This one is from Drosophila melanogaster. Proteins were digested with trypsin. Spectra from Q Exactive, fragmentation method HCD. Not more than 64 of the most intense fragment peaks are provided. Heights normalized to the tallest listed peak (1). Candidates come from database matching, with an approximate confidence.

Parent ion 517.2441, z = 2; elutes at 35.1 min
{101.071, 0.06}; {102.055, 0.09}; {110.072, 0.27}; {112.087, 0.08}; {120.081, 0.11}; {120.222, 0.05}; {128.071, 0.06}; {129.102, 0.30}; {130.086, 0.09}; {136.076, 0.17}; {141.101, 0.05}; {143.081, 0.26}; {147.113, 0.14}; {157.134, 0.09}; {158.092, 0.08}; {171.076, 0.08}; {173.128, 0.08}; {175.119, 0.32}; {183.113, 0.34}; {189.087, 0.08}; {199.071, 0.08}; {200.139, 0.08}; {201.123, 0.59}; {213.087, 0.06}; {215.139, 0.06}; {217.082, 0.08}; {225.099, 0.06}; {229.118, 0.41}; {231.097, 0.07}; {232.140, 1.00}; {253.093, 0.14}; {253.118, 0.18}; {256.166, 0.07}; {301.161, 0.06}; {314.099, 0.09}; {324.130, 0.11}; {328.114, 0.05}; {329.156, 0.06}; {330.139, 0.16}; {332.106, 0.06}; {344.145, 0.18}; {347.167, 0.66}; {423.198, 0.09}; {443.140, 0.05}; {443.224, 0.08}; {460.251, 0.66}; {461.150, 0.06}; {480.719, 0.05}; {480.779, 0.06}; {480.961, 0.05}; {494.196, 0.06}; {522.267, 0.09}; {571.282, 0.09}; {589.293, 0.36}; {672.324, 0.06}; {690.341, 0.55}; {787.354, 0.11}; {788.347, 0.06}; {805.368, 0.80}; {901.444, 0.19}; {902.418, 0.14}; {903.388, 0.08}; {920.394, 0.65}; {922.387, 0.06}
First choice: LDDTELN[Deamidated]GR
How sure: very strong
Modified residues: deamidation on N7; Formula: C41H68N12O19; Error: +1.2 ppm; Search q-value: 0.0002; Neutral mass: 1032.474 Da
Annotation:
mz,ion
102.06,imm(E)
112.09,imm(R-NH3)
158.09,y1-NH3
175.12,y1
189.09,DT-CO internal
199.07,DT-H2O internal
201.12,a2
213.09,TE-H2O internal
217.08,DT internal
229.12,b2
231.10,TE internal
232.14,y2
314.10,DDT-H2O internal
329.16,y3-H2O
330.14,y3-NH3
332.11,DDT internal
344.15,b3
347.17,y3
443.22,y4-NH3
460.25,y4
461.15,DDTE internal
571.28,y5-H2O
589.29,y5
672.32,y6-H2O
690.34,y6
787.35,y7-H2O
788.35,y7-NH3
805.37,y7
920.39,y8